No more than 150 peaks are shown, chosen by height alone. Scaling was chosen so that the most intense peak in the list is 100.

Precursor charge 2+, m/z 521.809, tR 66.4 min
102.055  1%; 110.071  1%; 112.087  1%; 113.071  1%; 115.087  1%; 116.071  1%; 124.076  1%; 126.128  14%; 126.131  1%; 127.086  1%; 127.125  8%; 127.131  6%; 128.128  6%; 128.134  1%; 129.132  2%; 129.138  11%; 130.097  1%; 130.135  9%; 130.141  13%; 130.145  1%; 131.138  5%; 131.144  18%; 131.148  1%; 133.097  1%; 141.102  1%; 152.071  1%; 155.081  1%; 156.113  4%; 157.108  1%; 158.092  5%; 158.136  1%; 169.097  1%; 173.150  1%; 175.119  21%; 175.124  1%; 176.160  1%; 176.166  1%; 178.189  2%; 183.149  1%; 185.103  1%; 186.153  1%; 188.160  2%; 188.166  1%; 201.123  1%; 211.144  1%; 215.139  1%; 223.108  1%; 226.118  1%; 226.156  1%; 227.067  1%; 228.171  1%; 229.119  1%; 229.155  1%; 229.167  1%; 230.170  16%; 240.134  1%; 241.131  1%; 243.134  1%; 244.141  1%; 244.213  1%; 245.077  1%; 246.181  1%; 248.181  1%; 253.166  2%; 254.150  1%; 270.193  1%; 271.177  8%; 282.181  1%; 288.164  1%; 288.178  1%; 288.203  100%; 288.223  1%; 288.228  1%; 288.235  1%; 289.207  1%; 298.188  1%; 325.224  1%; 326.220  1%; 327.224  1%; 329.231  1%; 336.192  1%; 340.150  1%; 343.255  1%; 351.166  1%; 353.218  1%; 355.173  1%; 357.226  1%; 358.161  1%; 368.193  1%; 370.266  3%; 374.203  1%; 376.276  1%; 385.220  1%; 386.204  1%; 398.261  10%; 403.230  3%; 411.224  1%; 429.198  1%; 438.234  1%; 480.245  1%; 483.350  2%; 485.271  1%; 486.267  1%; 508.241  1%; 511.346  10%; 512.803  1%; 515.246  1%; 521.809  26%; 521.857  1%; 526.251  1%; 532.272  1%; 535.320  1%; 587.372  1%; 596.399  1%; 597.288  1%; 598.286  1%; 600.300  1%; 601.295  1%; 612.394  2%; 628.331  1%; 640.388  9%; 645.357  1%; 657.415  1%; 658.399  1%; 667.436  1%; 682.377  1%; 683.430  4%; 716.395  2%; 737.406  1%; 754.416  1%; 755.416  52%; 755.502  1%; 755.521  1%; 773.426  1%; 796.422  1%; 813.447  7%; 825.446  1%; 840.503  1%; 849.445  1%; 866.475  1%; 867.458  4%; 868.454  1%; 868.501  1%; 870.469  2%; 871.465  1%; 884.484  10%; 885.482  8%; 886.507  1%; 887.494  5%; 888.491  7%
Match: (+229.16)-PALEDLR (99%)
Modified residues: a TMT 6/10/11-plex tag on the N-terminus | Formula: C43[13C]4H80N11[15N]O14 | Intensity explained: 81% | Bond coverage: 6 of 6 | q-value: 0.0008 | Taxon: Homo sapiens | Neutral mass: 1041.603 Da | Order not fixed by the main ion series: none
Labelled peaks: 102.055 = immonium E, 112.087 = immonium R-NH3, 126.128 = tag reporter, 126.131 = tag reporter, 127.125 = tag reporter, 127.131 = tag reporter, 128.128 = tag reporter, 128.134 = tag reporter, 129.132 = tag reporter, 129.138 = tag reporter, 130.135 = tag reporter, 130.141 = tag reporter, 130.145 = tag reporter, 131.138 = tag reporter, 131.144 = tag reporter, 131.148 = tag reporter, 157.108 = y1-H2O, 158.092 = y1-NH3, 175.119 = y1, 201.123 = internal DL-CO, 215.139 = internal LE-CO, 227.067 = internal ED-H2O, 229.119 = internal DL, 230.170 = cleaved tag, 243.134 = internal LE, 245.077 = internal ED, 270.193 = y2-H2O, 271.177 = y2-NH3, 288.203 = y2, 327.224 = b1, 340.150 = internal LED-H2O, 358.161 = internal LED, 370.266 = a2, 385.220 = y3-H2O, 386.204 = y3-NH3, 398.261 = b2, 403.230 = y3, 429.198 = internal ALED, 483.350 = a3, 511.346 = b3, 512.803 = prec-H2O++, 515.246 = y4-NH3, 521.809 = prec++, 532.272 = y4, 612.394 = a4, 628.331 = y5-NH3, 640.388 = b4, 645.357 = y5, 716.395 = y6, 737.406 = b5-H2O, 755.416 = b5, 840.503 = a6, 868.501 = b6

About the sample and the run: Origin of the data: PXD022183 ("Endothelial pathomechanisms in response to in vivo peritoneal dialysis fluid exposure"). organism=Homo sapiens. Proteins were cut into peptides with trypsin. Tandem mass spectra were obtained on Q Exactive by means of HCD fragmentation.